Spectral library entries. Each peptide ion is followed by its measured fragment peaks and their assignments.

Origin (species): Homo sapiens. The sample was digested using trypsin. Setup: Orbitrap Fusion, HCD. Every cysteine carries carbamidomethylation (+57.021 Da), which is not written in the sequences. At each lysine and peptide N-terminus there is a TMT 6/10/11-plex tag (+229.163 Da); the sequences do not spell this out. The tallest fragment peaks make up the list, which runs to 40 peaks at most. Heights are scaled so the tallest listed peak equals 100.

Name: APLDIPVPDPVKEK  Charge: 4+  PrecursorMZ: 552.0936
[110.071, 9] [169.133, 13](PV-CO internal) [173.460, 11] [185.092, 4](PD-CO internal) [197.128, 7](PV internal) [213.087, 6](PD internal) [230.170, 10](cleaved tag) [237.168, 5] [301.207, 7](b1) [353.570, 7](y5^3+)
[376.275, 13](y1) [424.264, 7](y7^3+) [431.791, 5](y3^2+) [440.237, 3] [442.743, 3] [473.328, 22] [487.272, 3] [505.319, 4](y2) [511.344, 3](b3) [529.351, 11]
[529.852, 100](y5^2+) [546.288, 4] [587.367, 8](y6^2+) [626.371, 84](b4) [635.391, 10] [635.892, 94](y7^2+) [651.398, 3] [685.426, 6](y8^2+) [699.424, 4] [733.954, 12](y9^2+)
[739.455, 62](b5) [747.420, 10] [770.404, 6] [836.509, 3](b6) [900.574, 4] [901.573, 7] [935.577, 8](b7) [937.427, 7] [1112.652, 3] [1113.651, 7]
ID confidence: confident

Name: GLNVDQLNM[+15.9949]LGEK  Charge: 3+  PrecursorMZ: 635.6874
[120.081, 7] [173.454, 12] [173.463, 9] [230.170, 31](cleaved tag) [244.093, 7](DQ internal) [248.181, 13] [262.085, 9](NM[+15.9949] internal) [358.229, 15] [364.711, 10] [376.275, 46](y1)
[400.276, 8](b2) [477.325, 8] [485.282, 7] [505.323, 17](y2) [514.319, 30](b3) [562.340, 100](y3) [583.822, 11] [586.375, 9] [606.816, 7] [608.682, 9]
[613.387, 30](b4) [615.822, 19] [617.854, 10] [675.424, 44](y4) [706.412, 13] [728.413, 49](b5) [741.928, 8] [758.461, 8](y5-CH4SO) [805.957, 20] [814.404, 9]
[822.461, 8](y5) [828.476, 7](a6) [855.472, 8] [856.473, 62](b6) [872.504, 12](y6-CH4SO) [902.985, 11] [934.983, 10] [936.502, 9](y6) [969.559, 20](b7) [1083.604, 9](b8)
ID confidence: confident

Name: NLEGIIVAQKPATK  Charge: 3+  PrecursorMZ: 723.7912
[173.460, 15] [230.170, 49](cleaved tag) [248.181, 8] [344.213, 18](b1) [376.276, 15](y1) [429.302, 5](a2) [457.297, 13](b2) [477.324, 7](y2) [501.840, 12](y5^2+) [557.359, 8](y6-NH3^2+)
[565.870, 12](y6^2+) [586.341, 19](b3) [601.388, 20](y7^2+) [643.364, 15](b4) [645.414, 100](y4) [650.924, 11](y8^2+) [707.466, 11](y9^2+) [709.119, 6] [717.790, 6](precursor-H2O^3+) [718.120, 23](precursor-NH3^3+)
[728.453, 7](a5) [748.982, 19] [756.446, 29](b5) [762.981, 66](b10^2+) [792.517, 19](y11^2+) [857.039, 12](y12^2+) [869.531, 26](b6) [913.580, 12](y13^2+) [968.600, 15](b7) [970.605, 17]
[998.110, 5] [1002.675, 9](y5) [1006.120, 21] [1006.622, 55] [1039.634, 8](b8) [1130.731, 7](y6) [1167.696, 6](b9) [1184.725, 5] [1201.767, 12](y7) [1300.835, 6](y8)
ID confidence: confident